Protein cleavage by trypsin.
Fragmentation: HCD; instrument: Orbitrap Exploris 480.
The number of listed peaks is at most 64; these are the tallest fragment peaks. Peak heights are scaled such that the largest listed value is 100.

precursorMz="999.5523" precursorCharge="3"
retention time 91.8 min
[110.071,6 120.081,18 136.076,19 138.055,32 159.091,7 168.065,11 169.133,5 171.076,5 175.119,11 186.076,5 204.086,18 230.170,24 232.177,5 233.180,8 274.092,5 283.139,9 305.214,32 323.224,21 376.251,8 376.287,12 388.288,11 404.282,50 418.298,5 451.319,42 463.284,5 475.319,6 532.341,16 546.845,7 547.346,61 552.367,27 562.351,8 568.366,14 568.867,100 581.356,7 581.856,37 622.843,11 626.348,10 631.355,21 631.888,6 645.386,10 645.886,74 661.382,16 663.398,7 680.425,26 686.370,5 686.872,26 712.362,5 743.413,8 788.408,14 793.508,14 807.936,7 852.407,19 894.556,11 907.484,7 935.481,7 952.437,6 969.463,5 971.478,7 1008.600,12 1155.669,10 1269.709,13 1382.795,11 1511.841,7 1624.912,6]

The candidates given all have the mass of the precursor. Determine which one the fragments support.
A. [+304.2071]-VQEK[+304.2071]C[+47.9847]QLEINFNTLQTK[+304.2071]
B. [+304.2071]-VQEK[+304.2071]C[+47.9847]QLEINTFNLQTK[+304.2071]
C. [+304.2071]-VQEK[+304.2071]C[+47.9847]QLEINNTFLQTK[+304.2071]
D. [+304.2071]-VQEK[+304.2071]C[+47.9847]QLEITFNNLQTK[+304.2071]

Selected: A, [+304.2071]-VQEK[+304.2071]C[+47.9847]QLEINFNTLQTK[+304.2071]. For the b and y ions, the match counts are 19 for A, 17 for B, 17 for C and 16 for D.

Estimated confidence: very likely, 90%
Interpreted peaks:
mz,ion
120.08,immonium F
305.21,whole tag
376.29,a1
404.28,b1
451.32,y1
532.34,b2
547.35,b4^2
552.37,y2
562.35,int(EK[+304.2071])
622.84,b5^2
626.35,y8-H2O^2
661.38,b3
663.40,y3-NH3
680.43,y3
686.87,b6^2
712.36,int(K[+304.2071]C[+47.9847]Q)
743.41,b7^2
793.51,y4
807.94,b8^2
894.56,y5
1008.60,y6
1155.67,y7
1269.71,y8
1382.80,y9
1511.84,y10
1624.91,y11